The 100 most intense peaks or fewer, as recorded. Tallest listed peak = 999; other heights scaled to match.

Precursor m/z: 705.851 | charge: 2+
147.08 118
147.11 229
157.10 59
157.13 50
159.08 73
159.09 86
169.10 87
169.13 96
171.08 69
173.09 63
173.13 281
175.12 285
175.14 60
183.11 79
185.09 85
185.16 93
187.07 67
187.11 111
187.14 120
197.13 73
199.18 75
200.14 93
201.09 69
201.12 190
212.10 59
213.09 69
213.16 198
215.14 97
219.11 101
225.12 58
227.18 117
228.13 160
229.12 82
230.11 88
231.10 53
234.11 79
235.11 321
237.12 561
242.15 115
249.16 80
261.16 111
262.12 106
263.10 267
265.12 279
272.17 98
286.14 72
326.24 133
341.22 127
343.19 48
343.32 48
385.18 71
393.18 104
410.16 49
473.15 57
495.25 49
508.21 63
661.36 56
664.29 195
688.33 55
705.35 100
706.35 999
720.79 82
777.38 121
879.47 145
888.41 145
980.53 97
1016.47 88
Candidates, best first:
1. TYLQQIGVDMDK - 0.99
Calculated mass: 1409.6861 Da; Share of listed intensity explained: 21%; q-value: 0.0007; Source protein: Zinc finger MYM-type protein 1 (ZMYM1, Q5SVZ6)
Annotation: 237.12: a2 | 265.12: b2 | 147.11: y1 | 664.29: y6 | 888.41: y8-NH3 | 777.38: y7 | 393.18: y3 | 1016.47: y9-NH3 | 508.21: y4

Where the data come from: Source organism: Homo sapiens. Conditions of this sample: material: cells; extract: streptavidin pull-down of biotinylated proteins. The peptides result from digestion with trypsin. MS instrument: Q Exactive HF. The software merged each recognised isotope cluster into one peak at charge 1.